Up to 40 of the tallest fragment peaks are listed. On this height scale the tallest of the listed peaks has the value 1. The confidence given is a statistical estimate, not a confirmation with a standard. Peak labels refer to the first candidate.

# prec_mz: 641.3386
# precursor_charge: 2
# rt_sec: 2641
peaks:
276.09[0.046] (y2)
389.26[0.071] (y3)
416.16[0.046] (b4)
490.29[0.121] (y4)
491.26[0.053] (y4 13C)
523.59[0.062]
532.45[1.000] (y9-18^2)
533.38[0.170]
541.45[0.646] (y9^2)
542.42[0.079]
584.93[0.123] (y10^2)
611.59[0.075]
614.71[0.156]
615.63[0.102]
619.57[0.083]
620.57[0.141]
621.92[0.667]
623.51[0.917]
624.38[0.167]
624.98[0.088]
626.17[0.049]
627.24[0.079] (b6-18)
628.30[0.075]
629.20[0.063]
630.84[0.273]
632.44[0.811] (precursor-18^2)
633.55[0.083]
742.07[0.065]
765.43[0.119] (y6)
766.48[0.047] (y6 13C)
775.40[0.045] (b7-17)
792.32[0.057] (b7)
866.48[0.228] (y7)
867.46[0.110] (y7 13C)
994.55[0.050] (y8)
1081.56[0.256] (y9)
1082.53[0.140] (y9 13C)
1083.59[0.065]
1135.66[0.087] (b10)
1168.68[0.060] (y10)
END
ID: ISSQTQFTLEK (prob. 99%)
Monoisotopic mass: 1280.6612 Da
Matched intensity: 55%
Backbone bonds with an ion: 9 of 10
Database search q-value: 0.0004
Measured neutral mass: 1280.663 Da

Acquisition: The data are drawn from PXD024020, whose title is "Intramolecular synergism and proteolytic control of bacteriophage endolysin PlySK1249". Organisms in this study: Streptococcus agalactiae FSL S3-026 and Streptococcus dysgalactiae subsp. equisimilis SK1249. The protease used was trypsin. Expect fragment mass errors of up to 0.5 m/z.